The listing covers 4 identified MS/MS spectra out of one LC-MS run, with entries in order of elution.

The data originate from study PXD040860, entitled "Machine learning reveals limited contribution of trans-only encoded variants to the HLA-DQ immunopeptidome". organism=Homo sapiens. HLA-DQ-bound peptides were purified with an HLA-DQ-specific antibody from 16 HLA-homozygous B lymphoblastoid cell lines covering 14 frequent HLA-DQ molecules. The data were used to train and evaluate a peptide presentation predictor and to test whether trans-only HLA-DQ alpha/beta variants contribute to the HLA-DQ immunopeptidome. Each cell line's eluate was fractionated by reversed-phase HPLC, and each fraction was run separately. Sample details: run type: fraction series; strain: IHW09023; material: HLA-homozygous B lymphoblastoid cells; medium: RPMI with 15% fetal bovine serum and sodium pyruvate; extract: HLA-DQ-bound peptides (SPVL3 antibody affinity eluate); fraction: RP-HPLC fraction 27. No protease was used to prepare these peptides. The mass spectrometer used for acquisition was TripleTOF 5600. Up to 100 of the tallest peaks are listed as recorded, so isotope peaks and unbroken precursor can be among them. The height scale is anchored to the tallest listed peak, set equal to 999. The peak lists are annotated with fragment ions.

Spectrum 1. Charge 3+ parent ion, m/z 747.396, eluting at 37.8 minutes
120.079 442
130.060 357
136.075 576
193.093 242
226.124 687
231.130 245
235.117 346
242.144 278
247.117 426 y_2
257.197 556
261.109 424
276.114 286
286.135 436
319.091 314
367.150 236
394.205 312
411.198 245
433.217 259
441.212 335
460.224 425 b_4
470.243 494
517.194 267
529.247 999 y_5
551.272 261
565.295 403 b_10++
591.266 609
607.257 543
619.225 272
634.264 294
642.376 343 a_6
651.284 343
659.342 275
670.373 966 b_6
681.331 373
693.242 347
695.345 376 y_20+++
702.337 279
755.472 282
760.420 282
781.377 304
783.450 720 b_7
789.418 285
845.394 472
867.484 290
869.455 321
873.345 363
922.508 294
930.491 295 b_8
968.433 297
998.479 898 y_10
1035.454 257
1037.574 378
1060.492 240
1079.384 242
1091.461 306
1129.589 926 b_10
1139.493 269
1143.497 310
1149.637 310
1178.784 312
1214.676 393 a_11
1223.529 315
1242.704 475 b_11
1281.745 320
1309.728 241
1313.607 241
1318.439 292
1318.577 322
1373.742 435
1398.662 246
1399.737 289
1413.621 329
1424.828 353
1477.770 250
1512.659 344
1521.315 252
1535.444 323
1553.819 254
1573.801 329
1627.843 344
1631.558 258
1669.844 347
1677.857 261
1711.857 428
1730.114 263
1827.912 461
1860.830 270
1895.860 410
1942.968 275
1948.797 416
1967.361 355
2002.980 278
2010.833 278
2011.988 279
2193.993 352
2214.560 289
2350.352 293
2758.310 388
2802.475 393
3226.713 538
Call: RMATPLLM(ox)QALPMGALPQGPM (prob. 0.90)
Protein: HLA class II histocompatibility antigen gamma chain (CD74, P04233) | Taxon: Homo sapiens

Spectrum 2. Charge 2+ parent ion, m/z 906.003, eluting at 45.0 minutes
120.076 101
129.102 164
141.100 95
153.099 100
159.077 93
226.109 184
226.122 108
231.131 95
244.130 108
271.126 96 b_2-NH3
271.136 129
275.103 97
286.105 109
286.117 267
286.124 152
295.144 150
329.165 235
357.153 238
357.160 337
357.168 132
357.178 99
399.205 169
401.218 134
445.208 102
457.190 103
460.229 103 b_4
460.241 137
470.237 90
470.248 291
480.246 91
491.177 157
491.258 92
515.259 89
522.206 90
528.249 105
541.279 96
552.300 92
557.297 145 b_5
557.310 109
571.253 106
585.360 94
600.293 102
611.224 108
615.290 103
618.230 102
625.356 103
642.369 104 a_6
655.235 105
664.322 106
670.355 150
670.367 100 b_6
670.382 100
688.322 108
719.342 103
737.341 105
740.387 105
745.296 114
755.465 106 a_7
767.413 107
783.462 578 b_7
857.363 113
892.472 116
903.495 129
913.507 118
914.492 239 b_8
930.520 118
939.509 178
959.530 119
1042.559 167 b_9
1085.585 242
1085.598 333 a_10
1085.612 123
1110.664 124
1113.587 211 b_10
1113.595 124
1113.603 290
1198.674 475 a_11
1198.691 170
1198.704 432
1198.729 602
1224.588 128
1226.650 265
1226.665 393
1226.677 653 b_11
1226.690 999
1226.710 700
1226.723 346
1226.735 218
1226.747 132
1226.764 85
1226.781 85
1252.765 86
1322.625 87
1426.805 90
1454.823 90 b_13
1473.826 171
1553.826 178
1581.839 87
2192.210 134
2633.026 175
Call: RMATPLLMQALPMGALP (prob. 0.90)
Protein: HLA class II histocompatibility antigen gamma chain (CD74, P04233) | Taxon: Homo sapiens

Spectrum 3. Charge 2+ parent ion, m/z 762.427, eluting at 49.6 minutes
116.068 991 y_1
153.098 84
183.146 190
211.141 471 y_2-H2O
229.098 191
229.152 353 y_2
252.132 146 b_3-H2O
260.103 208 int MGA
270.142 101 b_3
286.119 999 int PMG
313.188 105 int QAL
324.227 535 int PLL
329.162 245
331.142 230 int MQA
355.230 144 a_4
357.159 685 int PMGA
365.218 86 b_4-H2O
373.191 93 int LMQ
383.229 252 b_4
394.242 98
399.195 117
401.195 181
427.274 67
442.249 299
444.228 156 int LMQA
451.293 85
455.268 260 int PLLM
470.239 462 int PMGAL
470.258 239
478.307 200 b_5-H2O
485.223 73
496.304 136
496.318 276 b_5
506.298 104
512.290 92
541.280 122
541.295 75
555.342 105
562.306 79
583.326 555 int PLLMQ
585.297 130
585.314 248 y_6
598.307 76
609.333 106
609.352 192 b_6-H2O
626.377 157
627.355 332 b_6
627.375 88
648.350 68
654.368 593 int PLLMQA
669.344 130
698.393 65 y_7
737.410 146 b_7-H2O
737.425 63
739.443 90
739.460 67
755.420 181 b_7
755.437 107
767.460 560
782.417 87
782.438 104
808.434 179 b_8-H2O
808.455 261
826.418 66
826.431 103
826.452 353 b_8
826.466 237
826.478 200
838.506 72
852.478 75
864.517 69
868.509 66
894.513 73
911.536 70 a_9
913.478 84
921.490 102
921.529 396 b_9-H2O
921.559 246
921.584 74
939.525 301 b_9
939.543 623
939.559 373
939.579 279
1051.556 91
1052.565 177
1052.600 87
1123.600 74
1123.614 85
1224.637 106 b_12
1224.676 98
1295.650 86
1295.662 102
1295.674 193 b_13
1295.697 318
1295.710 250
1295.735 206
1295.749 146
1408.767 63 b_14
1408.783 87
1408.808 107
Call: ATPLLMQALPMGALP (prob. 0.99)
Protein: HLA class II histocompatibility antigen gamma chain (CD74, P04233) | Taxon: Homo sapiens

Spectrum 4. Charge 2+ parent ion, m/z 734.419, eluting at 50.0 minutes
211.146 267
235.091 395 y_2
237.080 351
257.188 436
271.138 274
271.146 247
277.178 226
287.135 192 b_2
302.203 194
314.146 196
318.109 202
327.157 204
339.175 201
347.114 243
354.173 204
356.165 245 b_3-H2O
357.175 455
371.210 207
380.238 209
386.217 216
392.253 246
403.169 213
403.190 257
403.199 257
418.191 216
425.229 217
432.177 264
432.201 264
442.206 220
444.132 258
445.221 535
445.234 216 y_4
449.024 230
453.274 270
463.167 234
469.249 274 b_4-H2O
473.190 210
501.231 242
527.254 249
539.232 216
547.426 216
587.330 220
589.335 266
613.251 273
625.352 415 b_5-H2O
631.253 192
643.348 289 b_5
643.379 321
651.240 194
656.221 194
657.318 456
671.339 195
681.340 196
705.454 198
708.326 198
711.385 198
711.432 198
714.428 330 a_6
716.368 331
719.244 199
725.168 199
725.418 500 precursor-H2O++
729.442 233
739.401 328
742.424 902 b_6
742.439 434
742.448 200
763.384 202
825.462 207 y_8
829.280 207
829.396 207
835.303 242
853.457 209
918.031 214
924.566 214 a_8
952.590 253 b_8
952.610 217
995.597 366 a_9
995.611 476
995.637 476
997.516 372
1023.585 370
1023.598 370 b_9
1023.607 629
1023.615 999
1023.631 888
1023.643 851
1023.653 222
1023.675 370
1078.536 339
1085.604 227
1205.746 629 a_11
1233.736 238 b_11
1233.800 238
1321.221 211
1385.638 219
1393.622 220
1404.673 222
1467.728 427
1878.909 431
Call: (ac)-MLSLRVPLAPITD (prob. 0.90)
Protein: Ribonucleoside-diphosphate reductase subunit M2 (RRM2, P31350) | Taxon: Homo sapiens